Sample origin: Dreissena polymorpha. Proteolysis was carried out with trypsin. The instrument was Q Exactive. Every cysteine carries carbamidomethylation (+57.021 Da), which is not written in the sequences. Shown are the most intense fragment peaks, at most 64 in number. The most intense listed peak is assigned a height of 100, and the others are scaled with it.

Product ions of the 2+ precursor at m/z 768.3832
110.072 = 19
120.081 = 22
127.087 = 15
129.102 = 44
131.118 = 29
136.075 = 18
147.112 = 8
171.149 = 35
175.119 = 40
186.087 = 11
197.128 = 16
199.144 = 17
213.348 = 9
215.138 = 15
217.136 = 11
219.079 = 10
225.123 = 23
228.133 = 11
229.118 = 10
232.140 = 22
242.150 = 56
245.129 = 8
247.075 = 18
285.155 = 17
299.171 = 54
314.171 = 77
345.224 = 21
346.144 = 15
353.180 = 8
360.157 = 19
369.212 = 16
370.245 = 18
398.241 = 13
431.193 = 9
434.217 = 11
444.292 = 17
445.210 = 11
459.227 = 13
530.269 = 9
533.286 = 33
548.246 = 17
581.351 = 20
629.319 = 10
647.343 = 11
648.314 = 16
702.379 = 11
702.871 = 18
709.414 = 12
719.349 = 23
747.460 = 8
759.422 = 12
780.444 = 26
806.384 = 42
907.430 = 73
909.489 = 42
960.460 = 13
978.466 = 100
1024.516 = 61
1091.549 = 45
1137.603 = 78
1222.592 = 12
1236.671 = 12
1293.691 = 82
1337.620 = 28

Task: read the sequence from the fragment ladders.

Given a precursor m/z of 768.3832 and a charge of 2+, the neutral mass equals 1534.752 Da.

y ions read from the C-terminal end; the starting point is water plus a proton (19.018):
y1 175.119: +156.101 = R
y3 434.217: +259.098 = a gap that could be C(+57.02) + V, or M + Q
y4 533.286: +99.069 = V
y5 648.314: +115.028 = D
y6 719.349: +71.035 = A
y7 806.384: +87.035 = S
y8 907.430: +101.046 = T
y9 978.466: +71.036 = A
y10 1091.549: +113.083 = L/I
y11 1222.592: +131.043 = M
y12 1337.620: +115.028 = D
How far from the last y ion to MH+? 198.14 = tentatively V + V

b ions, from the N-terminus, starting at a proton (1.007):
b2 199.144: +198.137 = tentatively V + V
b3 314.171: +115.027 = D
b4 445.210: +131.039 = M

So far the sequence reads {198.137}DMLATSADV{259.098}R, with masses in place of the unread parts. Any L could be I.

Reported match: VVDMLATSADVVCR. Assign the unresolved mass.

198.137 = VV (calculated 198.137)
259.098 = VC(+57.02) (calculated 259.099)
Its calculated mass is 1534.748 Da, and the precursor gives 1534.752.

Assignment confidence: confident
Fragment ions: a2 171.149, y1 175.119, b2 199.144, b3 314.171, internal VDM 346.144, internal DML 360.157, internal DMLA 431.193, y3 434.217, b4 445.210, internal VDML 459.227, y4 533.286, y5 648.314, y6 719.349, y7 806.384, y8 907.430, y9-H2O 960.460, y9 978.466, y10 1091.549, y11 1222.592, y12 1337.620